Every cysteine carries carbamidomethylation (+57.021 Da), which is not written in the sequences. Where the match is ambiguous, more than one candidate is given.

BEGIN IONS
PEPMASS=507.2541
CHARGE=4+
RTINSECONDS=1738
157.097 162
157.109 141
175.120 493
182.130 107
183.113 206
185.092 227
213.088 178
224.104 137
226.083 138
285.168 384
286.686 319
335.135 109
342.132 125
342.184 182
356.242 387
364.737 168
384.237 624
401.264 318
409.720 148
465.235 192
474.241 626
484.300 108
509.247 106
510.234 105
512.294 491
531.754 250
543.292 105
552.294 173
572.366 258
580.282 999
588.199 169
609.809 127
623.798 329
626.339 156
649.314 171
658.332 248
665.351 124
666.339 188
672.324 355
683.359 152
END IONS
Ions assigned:
ion	m/z
y1 +R	175.120
y4 +IQR	572.366
y4++	286.686
y6++ +MD	409.720
y7++ +E	474.241
y8++ +D	531.754
y9++ +P	580.282
y10++ +S	623.798
y11++ +P	672.324
b2 +RQ	285.168
b3 +V	384.237
b4 +Q	512.294
b5 +N	626.339
b6 +G	683.359
b6++	342.184
y1-H2O	157.109
y7-H2O++	465.235
b6-H2O	665.351
b6-NH3	666.339
a3	356.242
a4	484.300
int(PS-CO)	157.097
int(PS)	185.092
int(PD)	213.088
int(PDE)	342.132
int(PDEMD)	588.199
Candidate sequences: {"RQVQNGPSPDEMDIQRR": 0.99}
Modifications: none
Calculated monoisotopic mass: 2024.9810 Da
Precursor error: +3.1 ppm
Intensity explained: 78%
Source protein: Ena/VASP-like protein (EVL, Q9UI08)
Residues: 123-139
Measured neutral mass: 2024.987 Da
Order not fixed by the main ion series: R1-Q2, M12-D13, I14-R16

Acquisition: Sample: Homo sapiens. MS2 fragmentation method: HCD.